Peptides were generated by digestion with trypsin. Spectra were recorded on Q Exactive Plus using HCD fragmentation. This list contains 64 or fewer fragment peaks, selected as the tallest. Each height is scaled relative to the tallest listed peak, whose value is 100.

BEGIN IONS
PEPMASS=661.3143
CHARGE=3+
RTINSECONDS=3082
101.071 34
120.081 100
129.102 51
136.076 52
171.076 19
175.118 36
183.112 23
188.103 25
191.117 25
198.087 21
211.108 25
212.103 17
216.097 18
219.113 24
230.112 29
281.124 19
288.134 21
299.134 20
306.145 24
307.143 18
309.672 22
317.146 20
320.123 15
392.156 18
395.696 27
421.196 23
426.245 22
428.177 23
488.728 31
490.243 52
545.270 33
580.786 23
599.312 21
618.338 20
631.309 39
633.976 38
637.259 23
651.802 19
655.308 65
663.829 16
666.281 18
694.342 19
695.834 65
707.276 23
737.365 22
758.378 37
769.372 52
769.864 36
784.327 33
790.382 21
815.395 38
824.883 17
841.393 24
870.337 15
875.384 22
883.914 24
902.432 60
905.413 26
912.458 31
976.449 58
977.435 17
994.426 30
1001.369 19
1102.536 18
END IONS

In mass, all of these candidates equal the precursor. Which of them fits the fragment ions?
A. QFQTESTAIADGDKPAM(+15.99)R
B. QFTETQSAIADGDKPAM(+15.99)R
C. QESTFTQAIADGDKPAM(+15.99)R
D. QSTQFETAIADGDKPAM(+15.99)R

D
Ion matches (b and y): 12 for A, 11 for B, 11 for C and 17 for D.

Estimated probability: 99%
Assigned peaks: 101.071 a1, 120.081 immonium F, 175.118 y1, 188.103 a2, 198.087 b2-H2O, 212.103 int(TQ-H2O), 216.097 b2, 230.112 int(TQ), 299.134 b3-H2O, 309.672 y5^2+, 317.146 b3, 395.696 y7^2+, 426.245 y4-CH4SO, 428.177 b4-NH3, 488.728 y9^2+, 490.243 y4, 545.270 y10^2+, 580.786 y11^2+, 599.312 y12-CH4SO^2+, 618.338 y5, 631.309 y12^2+, 655.308 prec-H2O^3+, 695.834 y13^2+, 737.365 y14-CH4SO^2+, 769.372 y14^2+, 790.382 y7, 824.883 y15-NH3^2+, 875.384 b8-H2O, 883.914 y16^2+, 905.413 y8, 976.449 y9
Another precursor seems to contribute: FASLSGPGSVENR (2+, m/z 660.83): 219.113 b2, 306.145 b3, 758.378 y7, 815.395 y8, 902.432 y9